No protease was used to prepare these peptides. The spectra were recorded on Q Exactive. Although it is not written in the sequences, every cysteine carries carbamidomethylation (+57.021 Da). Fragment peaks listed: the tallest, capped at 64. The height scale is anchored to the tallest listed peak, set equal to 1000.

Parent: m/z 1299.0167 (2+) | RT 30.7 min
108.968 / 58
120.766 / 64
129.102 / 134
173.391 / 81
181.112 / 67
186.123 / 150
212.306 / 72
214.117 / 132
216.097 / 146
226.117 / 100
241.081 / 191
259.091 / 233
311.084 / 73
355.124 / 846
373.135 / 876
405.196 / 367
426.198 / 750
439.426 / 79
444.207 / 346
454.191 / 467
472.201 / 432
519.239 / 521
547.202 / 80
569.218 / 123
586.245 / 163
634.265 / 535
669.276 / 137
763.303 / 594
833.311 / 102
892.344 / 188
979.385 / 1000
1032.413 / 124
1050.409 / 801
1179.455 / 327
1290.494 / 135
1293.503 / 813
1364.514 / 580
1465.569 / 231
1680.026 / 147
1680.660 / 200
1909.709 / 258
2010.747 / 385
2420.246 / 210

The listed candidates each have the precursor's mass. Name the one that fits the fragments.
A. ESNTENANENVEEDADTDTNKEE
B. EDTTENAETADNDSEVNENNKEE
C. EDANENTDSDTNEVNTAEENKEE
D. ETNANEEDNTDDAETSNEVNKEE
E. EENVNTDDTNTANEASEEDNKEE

Candidate E, EENVNTDDTNTANEASEEDNKEE. Matched fragment ions of the b and y series: 2 for A, 2 for B, 2 for C, 2 for D and 15 for E.

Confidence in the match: 99%
Marked peaks: 405.196 y3; 519.239 y4; 634.265 y5; 763.303 y6; 892.344 y7; 979.385 y8; 1050.409 y9; 1179.455 y10; 1293.503 y11; 1465.569 y13; 1680.660 y15; 259.091 b2; 373.135 b3; 472.201 b4; 586.245 b5; 1032.413 y9-H2O; 241.081 b2-H2O; 355.124 b3-H2O; 454.191 b4-H2O; 569.218 b5-NH3; 669.276 b6-H2O; 444.207 a4; 1290.494 p-NH3^2+; 186.123 internal-NV-CO; 214.117 internal-NV; 216.097 internal-NT